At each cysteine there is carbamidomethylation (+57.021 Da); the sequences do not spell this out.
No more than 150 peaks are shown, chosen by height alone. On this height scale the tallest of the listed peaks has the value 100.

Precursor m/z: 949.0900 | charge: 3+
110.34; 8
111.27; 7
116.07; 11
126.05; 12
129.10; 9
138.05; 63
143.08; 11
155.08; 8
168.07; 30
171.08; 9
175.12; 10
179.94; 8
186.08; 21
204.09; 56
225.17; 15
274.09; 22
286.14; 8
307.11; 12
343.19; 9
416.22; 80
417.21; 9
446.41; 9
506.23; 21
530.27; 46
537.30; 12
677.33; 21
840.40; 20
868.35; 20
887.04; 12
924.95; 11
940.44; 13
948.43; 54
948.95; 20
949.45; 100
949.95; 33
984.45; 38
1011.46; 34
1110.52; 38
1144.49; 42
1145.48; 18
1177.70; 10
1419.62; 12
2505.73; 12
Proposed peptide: AVINHM[+15.9949]SGNAVSAGTSSTCGSYFNPGSR 90%
Molecular formula: C116H181N37O43S2 | Theoretical neutral mass: 2844.2555 Da | Error: -2.6 ppm | Cleavages seen: 11 of 27 | Source protein: Alpha-amylase 2B (AMY2B, P19961) | Position in protein: 112-139 | Observed mass: 2844.248 Da | Stretches of unproven order: A1-N9, S12-T15, S16-T18, G20-S21, P25-S27
Peak assignments: y1 175.12, y4 416.22, y5 530.27, y6 677.33, y7 840.40, y9 984.45, y10 1144.49, y13 1419.62, b9 940.44, b10 1011.46, b10++ 506.23, b11 1110.52, internal PG 155.08

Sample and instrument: The sample originates from Homo sapiens. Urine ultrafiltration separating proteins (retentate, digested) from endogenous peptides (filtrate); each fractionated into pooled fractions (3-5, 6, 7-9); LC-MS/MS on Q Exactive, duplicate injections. Which fragmentation method? HCD.